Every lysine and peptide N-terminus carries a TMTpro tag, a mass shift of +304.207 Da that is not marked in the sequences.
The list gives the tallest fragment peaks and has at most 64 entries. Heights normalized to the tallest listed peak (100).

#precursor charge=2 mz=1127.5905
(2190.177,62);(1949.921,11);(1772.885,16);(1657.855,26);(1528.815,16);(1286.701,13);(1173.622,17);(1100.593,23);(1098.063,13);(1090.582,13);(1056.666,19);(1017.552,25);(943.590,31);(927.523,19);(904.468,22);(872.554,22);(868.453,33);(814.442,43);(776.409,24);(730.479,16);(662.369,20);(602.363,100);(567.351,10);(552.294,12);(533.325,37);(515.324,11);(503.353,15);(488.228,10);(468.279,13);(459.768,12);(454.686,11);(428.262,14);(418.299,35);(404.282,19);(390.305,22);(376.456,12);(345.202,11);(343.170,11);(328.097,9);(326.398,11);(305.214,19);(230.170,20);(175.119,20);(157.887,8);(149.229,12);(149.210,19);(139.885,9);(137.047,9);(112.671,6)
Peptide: IDENQLM[+15.9949]YLPDSIGGLR
Posterior probability: 99%
Monoisotopic mass: 2253.1636 Da
Precursor error: +1.3 ppm
Intensity explained: 53%
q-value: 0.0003
Source protein: Erbin (Erbin, Q80TH2)
Position in protein: 283-299
Protein's organism: Mus musculus
Neutral mass: 2253.166 Da
Order not shown by the fragments: P10-D11, I13-L16
Annotated peaks: {"y1 +R": 175.119, "y5": 515.324, "y6 +S": 602.363, "y8 +PD": 814.442, "y9 +L": 927.523, "y10 +Y": 1090.582, "b1 +I": 418.299, "b2 +D": 533.325, "b3 +E": 662.369, "b4 +N": 776.409, "b5 +Q": 904.468, "b6 +L": 1017.552, "y11-CH4SO": 1173.622, "y12-CH4SO": 1286.701, "y14-CH4SO": 1528.815, "y15-CH4SO": 1657.855, "y16-CH4SO": 1772.885, "b7-CH4SO": 1100.593, "a1": 390.305, "cleaved tag": 305.214}

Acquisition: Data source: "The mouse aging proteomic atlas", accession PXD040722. The sample was sourced from Mus musculus. Sample details: strain: C57BL/6J; genotype: wild type; mixed in run: ages 6, 15, 24 and 30 months. enzyme=trypsin. Instrument: Orbitrap Fusion Lumos.